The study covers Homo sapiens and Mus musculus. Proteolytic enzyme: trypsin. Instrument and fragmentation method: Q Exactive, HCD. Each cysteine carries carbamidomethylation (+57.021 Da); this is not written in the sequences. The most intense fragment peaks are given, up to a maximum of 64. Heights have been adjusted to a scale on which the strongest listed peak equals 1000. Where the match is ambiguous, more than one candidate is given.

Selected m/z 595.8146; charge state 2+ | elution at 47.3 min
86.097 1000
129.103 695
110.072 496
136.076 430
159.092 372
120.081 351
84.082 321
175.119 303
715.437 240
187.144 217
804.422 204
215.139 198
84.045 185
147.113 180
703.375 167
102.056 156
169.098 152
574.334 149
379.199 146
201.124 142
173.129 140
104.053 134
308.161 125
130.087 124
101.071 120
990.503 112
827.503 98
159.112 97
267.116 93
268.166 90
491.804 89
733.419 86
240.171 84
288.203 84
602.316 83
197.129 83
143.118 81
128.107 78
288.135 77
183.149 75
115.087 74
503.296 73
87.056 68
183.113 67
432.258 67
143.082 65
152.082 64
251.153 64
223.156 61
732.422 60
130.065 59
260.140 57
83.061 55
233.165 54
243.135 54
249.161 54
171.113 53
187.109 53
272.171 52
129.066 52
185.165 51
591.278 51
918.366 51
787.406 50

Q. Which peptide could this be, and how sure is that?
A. VTWTEAAGSIR
Probability: 0.99

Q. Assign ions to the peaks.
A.
y1	175.119
y2	288.203
y4	432.258
y5	503.296
y6	574.334
y7	703.375
y8	804.422
y9	990.503
b2	201.124
b2-18	183.113
a2	173.129
imm E-18	84.045
imm L/I	86.097
imm E	102.056
imm W	159.092

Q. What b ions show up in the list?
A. b2.

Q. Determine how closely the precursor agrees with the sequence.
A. Referenced to the computed m/z of 595.8118, the error is +4.6 ppm.

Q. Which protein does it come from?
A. Quinone oxidoreductase-like protein 1 (CRYZL1, O95825, Homo sapiens), residues 117 to 127.

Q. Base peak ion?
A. The peak at m/z 86.097 is imm L/I: the immonium ion of leucine or isoleucine.